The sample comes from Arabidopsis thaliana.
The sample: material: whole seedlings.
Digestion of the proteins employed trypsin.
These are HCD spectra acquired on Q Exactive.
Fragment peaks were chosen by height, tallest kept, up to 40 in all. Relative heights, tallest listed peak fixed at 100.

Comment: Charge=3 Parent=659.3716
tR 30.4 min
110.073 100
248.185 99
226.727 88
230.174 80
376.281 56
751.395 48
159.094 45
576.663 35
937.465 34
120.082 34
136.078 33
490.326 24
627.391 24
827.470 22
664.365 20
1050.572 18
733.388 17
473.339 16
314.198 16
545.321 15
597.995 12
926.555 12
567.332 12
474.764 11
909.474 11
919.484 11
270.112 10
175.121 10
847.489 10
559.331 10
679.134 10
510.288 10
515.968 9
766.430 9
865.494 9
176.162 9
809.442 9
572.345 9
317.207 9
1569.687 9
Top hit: (tmt)-SAFESWLVAEHNK(tmt)
Match confidence: 0.99
Mods: a TMT 6/10/11-plex tag on the N-terminus and a TMT 6/10/11-plex tag on K13; Elemental formula: C85[13C]8H140N20[15N]2O25; Theoretical neutral mass: 1975.0569 Da; Precursor mass error: +18.2 ppm; Share of listed intensity explained: 50%; Bonds covered: 8 of 12; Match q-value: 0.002; Measured neutral mass: 1975.093 Da
What each peak is:
m/z 376.281: y(1)
m/z 490.326: y(2)
m/z 627.391: y(3)
m/z 314.198: y(3)²⁺
m/z 827.470: y(5)
m/z 317.207: b(1)
m/z 664.365: b(4)
m/z 751.395: b(5)
m/z 1050.572: b(7)
m/z 733.388: b(5)-H2O
m/z 110.073: immonium H
m/z 120.082: immonium F
m/z 159.094: immonium W
m/z 230.174: tag ion